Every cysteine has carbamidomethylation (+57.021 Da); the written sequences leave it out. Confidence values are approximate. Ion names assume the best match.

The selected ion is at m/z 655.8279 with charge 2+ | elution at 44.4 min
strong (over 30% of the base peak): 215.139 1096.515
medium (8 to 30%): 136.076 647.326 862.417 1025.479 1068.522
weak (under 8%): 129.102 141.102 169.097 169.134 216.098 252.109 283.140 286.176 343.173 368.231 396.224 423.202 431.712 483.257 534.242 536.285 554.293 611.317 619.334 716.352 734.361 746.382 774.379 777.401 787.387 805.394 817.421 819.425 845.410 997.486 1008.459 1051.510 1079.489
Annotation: 136.076 (imm. Y), 141.102 (internal AP-CO), 169.097 (internal AP), 215.139 (y2), 216.098 (internal SAG), 252.109 (b2), 283.140 (internal PGQ), 286.176 (y3), 396.224 (internal PGQI), 423.202 (b9-NH3++), 431.712 (b9++), 483.257 (internal PGQIS), 534.242 (b5), 554.293 (internal PGQISA), 619.334 (a6), 647.326 (b6), 716.352 (b7-H2O), 734.361 (b7), 777.401 (a8), 787.387 (b8-H2O), 805.394 (b8), 862.417 (b9), 997.486 (a10), 1008.459 (b10-NH3), 1025.479 (b10), 1068.522 (a11), 1079.489 (b11-NH3), 1096.515 (b11)
Ranking:
* NHPGQISAGYAPV: 99%
Modified residues: none
Calculated monoisotopic mass: 1309.6415 Da
Backbone bonds with an ion: 8 of 12
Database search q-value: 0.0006
Cleavage: one end was not made by the enzyme
Residues whose order the peaks leave open: N1-H2, P3-Q5, P12-V13

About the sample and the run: organism=Homo sapiens. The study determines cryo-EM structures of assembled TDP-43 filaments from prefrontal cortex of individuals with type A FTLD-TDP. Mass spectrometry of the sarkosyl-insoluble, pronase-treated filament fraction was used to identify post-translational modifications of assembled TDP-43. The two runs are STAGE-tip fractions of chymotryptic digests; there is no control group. Protease used: chymotrypsin. The mass spectrometer used was Orbitrap Eclipse, with HCD as the fragmentation method.